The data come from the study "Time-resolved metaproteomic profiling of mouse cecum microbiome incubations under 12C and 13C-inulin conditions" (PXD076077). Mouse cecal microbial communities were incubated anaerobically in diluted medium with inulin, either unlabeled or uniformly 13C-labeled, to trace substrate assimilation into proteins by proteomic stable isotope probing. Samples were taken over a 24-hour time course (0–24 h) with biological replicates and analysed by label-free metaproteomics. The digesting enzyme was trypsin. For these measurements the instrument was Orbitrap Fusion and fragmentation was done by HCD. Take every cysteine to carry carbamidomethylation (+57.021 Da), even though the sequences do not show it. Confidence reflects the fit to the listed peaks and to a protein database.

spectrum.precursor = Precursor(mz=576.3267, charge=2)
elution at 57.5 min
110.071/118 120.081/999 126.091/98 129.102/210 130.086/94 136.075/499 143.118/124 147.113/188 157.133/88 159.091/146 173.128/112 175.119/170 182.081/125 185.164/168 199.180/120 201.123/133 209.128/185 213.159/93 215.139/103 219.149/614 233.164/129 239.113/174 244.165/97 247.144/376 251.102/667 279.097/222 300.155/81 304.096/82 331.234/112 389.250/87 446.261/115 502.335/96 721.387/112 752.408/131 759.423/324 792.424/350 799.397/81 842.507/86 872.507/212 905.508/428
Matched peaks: 147.113 (y1) | 331.234 (y3) | 446.261 (y4) | 721.387 (y6) | 792.424 (y7) | 905.508 (y8) | 247.144 (b2) | 129.102 (y1-H2O) | 130.086 (y1-NH3) | 219.149 (a2) | 300.155 (internal-DAI) | 120.081 (imm(F))
Possible peptides:
* VFLAQFDAIK (99%)
Mods: none | Chemical formula: C56H86N12O14 | Monoisotopic mass: 1150.6386 Da | Precursor error: +0.2 ppm | Explained intensity: 44% | Bonds covered: 6 of 9 | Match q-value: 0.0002 | Measured neutral mass: 1150.639 Da | Order not shown by the fragments: V1-F2, Q5-F6, A8-I9